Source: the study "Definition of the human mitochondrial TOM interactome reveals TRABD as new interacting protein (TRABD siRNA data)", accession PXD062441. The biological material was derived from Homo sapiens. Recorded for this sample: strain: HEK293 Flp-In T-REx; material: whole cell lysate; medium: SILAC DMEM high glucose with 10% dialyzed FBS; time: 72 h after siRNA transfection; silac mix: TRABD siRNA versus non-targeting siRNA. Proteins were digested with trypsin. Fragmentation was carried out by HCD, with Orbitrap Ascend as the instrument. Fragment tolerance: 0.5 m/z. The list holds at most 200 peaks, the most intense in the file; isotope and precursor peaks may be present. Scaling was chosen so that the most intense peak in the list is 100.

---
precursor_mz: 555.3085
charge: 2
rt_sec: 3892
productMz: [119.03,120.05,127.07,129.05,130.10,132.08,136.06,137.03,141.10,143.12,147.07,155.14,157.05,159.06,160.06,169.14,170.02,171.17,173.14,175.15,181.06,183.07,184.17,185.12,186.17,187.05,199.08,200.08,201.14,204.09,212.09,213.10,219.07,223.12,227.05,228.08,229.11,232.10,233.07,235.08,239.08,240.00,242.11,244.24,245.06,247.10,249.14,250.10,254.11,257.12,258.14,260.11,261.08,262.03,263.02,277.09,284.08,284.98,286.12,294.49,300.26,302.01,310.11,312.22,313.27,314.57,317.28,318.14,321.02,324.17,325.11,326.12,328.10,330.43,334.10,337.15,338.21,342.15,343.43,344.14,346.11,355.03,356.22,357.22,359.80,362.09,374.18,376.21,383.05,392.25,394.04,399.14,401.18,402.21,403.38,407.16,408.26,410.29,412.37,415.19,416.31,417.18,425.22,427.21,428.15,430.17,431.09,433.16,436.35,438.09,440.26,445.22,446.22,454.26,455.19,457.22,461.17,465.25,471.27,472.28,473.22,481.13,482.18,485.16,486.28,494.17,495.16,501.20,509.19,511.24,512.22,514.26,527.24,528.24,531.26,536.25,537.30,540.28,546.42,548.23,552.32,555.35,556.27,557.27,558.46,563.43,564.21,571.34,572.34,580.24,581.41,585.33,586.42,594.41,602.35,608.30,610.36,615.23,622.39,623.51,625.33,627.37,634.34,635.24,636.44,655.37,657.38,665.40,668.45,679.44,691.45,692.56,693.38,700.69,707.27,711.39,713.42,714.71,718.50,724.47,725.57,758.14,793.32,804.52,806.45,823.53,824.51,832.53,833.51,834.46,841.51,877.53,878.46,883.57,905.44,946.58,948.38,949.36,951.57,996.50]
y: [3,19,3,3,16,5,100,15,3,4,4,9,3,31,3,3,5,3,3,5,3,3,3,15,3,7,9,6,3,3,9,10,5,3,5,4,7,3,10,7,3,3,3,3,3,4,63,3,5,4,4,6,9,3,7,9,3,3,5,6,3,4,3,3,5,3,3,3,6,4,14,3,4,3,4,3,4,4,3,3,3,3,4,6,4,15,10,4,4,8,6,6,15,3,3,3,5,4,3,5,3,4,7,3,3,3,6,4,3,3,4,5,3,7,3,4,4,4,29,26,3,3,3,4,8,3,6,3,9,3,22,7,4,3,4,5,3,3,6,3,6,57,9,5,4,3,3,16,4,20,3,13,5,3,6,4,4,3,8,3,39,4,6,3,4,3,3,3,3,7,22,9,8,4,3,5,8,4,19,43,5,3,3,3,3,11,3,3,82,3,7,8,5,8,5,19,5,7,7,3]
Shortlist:
1. YLDFVFAVK(+8.01) (confidence 99%)
Chemical formula: C50[13C]6H80N8[15N]2O13 | Precursor error: -2.1 ppm | Intensity explained: 20% | Backbone bonds with an ion: 7 of 8 | Taxon: Homo sapiens | Neutral mass: 1108.602 Da | Order not shown by the fragments: A7-V8
Ions assigned:
imm. F	120.05
y1	155.14
a2	249.14
b2	277.09
y3	325.11
b3-H2O	374.18
b3	392.25
y4	472.28
y4 M+1	473.22
y5	571.34
y5 M+1	572.34
y6	718.50
y7	833.51
y7 M+1	834.46
y8	946.58